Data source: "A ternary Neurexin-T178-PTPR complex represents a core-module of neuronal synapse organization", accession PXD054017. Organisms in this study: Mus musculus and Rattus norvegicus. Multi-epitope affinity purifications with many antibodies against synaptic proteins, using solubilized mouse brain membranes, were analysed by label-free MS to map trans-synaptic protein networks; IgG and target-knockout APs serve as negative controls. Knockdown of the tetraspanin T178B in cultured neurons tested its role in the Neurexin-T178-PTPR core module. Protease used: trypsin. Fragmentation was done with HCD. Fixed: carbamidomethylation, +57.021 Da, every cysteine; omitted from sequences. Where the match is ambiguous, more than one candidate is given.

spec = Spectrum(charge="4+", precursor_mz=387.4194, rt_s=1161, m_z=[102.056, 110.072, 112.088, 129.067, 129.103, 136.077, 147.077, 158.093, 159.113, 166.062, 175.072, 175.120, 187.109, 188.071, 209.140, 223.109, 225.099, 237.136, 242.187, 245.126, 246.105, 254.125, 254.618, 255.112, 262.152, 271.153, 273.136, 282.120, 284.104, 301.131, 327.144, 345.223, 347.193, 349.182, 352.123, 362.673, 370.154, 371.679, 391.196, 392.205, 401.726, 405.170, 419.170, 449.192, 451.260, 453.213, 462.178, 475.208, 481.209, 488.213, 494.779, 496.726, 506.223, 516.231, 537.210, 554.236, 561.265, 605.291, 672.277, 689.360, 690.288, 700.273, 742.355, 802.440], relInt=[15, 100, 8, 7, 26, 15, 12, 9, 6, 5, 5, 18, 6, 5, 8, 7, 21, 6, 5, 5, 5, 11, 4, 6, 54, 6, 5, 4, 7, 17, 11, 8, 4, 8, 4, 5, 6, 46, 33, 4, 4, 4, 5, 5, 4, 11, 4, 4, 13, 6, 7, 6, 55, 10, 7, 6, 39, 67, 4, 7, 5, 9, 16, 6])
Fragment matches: 110.072 (imm. H); 605.291 (y5); 506.223 (y4); 262.152 (y2); 371.679 (y6²⁺); 391.196 (y3); 175.120 (y1); 301.131 (internal-YH); 742.355 (y6); 136.077 (imm. Y); 102.056 (imm. E); 481.209 (internal-HVDE); 453.213 (y7²⁺); 254.125 (b2); 516.231 (y9-H2O²⁺); 158.093 (y1-NH3); 209.140 (internal-HV-CO); 112.088 (imm. R-NH3); 537.210 (b5-H2O); 488.213 (y4-H2O); 496.726 (y8²⁺); 237.136 (internal-HV); 273.136 (internal-YH-CO); 245.126 (y2-NH3); 362.673 (y6-H2O²⁺)
Putative peptide: N(-17.03)RDEGSYHVDESR (confidence 50%)
Measured neutral mass: 1545.648 Da